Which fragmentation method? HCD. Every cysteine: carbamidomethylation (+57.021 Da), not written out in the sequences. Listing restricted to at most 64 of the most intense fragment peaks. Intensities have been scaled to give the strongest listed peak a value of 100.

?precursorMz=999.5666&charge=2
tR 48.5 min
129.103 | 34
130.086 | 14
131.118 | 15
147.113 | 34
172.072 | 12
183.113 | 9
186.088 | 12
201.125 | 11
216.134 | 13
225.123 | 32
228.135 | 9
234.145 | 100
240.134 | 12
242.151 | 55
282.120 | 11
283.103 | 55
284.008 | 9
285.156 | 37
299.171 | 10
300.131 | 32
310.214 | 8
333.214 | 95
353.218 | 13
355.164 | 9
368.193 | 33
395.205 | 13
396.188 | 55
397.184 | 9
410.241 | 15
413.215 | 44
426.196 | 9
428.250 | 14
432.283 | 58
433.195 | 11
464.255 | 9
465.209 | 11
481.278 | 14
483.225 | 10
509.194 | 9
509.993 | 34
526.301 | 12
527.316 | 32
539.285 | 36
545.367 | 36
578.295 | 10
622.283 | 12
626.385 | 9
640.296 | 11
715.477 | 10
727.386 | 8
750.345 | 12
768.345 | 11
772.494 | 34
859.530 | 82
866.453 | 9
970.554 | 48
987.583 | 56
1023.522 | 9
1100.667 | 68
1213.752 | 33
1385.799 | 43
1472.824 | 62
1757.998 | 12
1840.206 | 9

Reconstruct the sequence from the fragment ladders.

For precursor m/z 999.5666 and charge 2+: neutral mass 1997.119 Da.

y ladder, starting at 19.018 for water plus a proton, read from the C-terminus:
y1 147.113: +128.095 = K
y2 234.145: +87.032 = S
y3 333.214: +99.069 = V
y4 432.283: +99.069 = V
y5 545.367: +113.084 = L/I
y7 715.477: +170.110 = perhaps A + V, or G + L/I (order unknown)
y8 772.494: +57.017 = G
y9 859.530: +87.036 = S
y10 987.583: +128.053 = Q
y11 1100.667: +113.084 = L/I
y12 1213.752: +113.085 = L/I
y14 1385.799: +172.047 = perhaps D + G (order unknown)
y15 1472.824: +87.025 = S
End of the y ladder to MH+: 525.30 = a gap of unknown composition

b-ion series, N-terminus onward, starting at 1.007 (a proton):
b2 242.151: +241.144 = perhaps L/I + Q (order unknown)
b3 299.171: +57.020 = G
b4 413.215: +114.044 = N
b5 526.301: +113.086 = L/I

What the steps support is {241.144}GNLS{172.047}LLQSG{170.110}LVVSK; they leave the rest open. Read L as L or I.

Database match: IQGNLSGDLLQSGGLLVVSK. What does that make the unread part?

IQ accounts for the 241.144 gap (calc. 241.143).
GD accounts for the 172.047 gap (calc. 172.048).
GL accounts for the 170.110 gap (calc. 170.106).
The peptide's calculated mass is 1997.116 Da.

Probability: 99%
Assigned peaks: y1 (147.113), y2 (234.145), y3 (333.214), y4 (432.283), y5 (545.367), y7 (715.477), y8 (772.494), y9 (859.530), y10 (987.583), y11 (1100.667), y12 (1213.752), y14 (1385.799), y15 (1472.824), b2 (242.151), b3 (299.171), b4 (413.215), b5 (526.301), y1-H2O (129.103), y1-NH3 (130.086), y2-H2O (216.134), y10-NH3 (970.554), b2-NH3 (225.123), b4-H2O (395.205), b4-NH3 (396.188), b8-NH3 (768.345), internal-GN (172.072), internal-LS-H2O (183.113), internal-QG (186.088), internal-LS (201.125), internal-NL (228.135), internal-GNL (285.156), internal-QGN (300.131)